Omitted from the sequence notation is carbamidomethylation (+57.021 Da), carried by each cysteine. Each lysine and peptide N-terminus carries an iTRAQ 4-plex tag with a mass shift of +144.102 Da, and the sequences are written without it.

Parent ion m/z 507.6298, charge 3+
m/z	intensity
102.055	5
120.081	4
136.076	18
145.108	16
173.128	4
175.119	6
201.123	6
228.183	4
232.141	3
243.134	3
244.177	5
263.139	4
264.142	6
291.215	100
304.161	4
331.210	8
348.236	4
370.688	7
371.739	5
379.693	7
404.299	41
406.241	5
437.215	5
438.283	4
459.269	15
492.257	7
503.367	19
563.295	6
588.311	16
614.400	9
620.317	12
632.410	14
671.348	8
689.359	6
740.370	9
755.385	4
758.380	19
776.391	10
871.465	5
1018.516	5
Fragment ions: y1 291.215, y2 404.299, y3 503.367, y4 632.410, b1 232.141, b2 331.210, b3 459.269, b4 588.311, b5 689.359, b6 776.391, b8 1018.516, y4-H2O 614.400, b5-H2O 671.348, b6-H2O 758.380, b7-H2O 871.465, int(SL-CO) 173.128, int(SL) 201.123, int(LE) 243.134, Imm-E 102.055, intact tag 145.108
Assignment: SVQETSLEVLK (almost certain)
Mods: only the fixed ones
Precursor mass error: -1.7 ppm
Matched intensity: 71%
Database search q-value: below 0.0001
Protein: Maestro heat-like repeat-containing protein family member 2B (Mroh2b, Q7M6Y6)
Organism: Mus musculus
Precursor neutral mass: 1519.868 Da
Order taken from the database: none

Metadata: The sample originates from Mus musculus. Proteolysis: trypsin. Source instrument: Q Exactive.